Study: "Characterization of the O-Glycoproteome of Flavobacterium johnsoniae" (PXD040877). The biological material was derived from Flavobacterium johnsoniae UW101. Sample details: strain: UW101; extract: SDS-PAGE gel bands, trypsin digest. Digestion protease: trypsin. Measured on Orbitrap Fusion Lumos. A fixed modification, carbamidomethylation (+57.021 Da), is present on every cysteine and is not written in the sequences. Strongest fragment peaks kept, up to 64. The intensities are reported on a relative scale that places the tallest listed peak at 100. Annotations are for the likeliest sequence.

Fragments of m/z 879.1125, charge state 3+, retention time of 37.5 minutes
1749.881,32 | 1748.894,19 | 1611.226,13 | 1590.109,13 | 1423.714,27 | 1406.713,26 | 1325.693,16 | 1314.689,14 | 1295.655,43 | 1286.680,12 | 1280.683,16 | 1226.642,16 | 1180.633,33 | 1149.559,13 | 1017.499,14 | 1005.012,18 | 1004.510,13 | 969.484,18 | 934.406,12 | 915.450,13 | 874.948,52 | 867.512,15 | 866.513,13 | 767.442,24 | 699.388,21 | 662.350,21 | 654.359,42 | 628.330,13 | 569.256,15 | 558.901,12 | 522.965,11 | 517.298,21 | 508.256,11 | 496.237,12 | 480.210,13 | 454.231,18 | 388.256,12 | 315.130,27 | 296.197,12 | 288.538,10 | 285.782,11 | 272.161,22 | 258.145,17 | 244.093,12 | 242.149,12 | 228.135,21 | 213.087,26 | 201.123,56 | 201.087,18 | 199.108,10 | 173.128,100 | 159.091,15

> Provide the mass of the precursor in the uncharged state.
That works out to 2634.316 Da: (m/z − 1.00728) × 3.

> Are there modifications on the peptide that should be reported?
No modifications to list.

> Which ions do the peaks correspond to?
388.26 y3 +IQK, 517.30 y4 +E, 654.36 y5 +H, 767.44 y6 +I, 866.51 y7 +V, 1180.63 y10 +GQE, 1295.66 y11 +D, 1423.71 y12 +Q, 1748.89 y15 +PDL, 874.95 y15++, 1004.51 y18++ +AST, 201.12 b2 +TV, 272.16 b3 +A, 628.33 b6 +ENL, 258.15 y2-NH3, 173.13 a2, 199.11 internal TP, 201.09 internal AE, 213.09 internal PD, 228.14 internal NL, 242.15 internal LQ, 244.09 internal EN, 315.13 internal AEN, 454.23 internal PDLQ, 569.26 internal PDLQD, 1005.01 y18++ isotope

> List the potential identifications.
TVAENLASTPDLQDGQEVIHEIQK
Match probability: 0.99

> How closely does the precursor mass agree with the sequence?
Compared with the calculated m/z (879.1118), the error amounts to +0.8 ppm.

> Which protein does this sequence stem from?
Dihydroxy-acid dehydratase (ilvD, A5FFY6), residues 348 to 371.

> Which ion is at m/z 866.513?
The identity of the m/z 866.513 peak is y7: the last 7 residues (VIHEIQK), charge 1+.

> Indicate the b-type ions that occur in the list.
b2, b3 and b6.